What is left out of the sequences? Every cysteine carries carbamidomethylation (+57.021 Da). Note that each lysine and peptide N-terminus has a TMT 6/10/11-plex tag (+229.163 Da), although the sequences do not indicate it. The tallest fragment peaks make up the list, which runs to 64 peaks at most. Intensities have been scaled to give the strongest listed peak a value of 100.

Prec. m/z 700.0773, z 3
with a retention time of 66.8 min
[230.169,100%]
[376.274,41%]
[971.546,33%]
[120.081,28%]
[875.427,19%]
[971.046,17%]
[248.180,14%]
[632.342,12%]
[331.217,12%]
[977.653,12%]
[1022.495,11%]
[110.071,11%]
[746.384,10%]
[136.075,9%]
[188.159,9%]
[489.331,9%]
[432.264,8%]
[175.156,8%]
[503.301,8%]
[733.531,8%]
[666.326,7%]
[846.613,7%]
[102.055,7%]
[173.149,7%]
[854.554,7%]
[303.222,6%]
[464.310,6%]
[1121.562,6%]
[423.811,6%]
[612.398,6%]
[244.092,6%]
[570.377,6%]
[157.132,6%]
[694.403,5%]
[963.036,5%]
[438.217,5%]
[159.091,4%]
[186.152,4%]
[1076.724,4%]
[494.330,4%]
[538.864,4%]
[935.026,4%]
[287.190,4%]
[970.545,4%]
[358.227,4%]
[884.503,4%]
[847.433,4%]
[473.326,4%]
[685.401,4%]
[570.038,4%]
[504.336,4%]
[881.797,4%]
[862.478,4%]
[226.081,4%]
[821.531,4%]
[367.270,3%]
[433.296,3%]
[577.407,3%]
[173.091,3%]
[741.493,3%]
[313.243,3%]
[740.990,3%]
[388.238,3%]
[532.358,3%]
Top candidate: TTAENEFVMLKK
Certainty: confident, 99%
Close rivals: -
Modified residues: only the fixed ones | Elemental formula: C86[13C]12H163N18[15N]3O26S | Calculated mass: 2097.2112 Da | Cleavages seen: 11 of 11 | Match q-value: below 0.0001 | Measured neutral mass: 2097.210 Da | Order not shown by the fragments: none
Peak labels:
  376.27 y1
  733.53 y2
  367.27 y2++
  846.61 y3
  423.81 y3++
  977.65 y4
  489.33 y4++
  1076.72 y5
  538.86 y5++
  612.40 y6++
  884.50 y11++
  331.22 b1
  432.26 b2
  503.30 b3
  632.34 b4
  746.38 b5
  875.43 b6
  1022.50 b7
  1121.56 b8
  303.22 a1
  847.43 a6
  694.40 parent-NH3+++
  102.06 Imm-E
  120.08 Imm-F
  230.17 tag ion

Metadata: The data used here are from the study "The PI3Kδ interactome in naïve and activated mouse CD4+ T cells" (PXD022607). This one is from Mus musculus. Sample details: material: CD4+ T cell blasts; extract: streptavidin affinity purification; mixed: p110δ-AviTag vs control pull-down, unstimulated vs TCR-stimulated. Digestion enzyme: trypsin. The instrument was Q Exactive Plus, and the fragmentation method was HCD.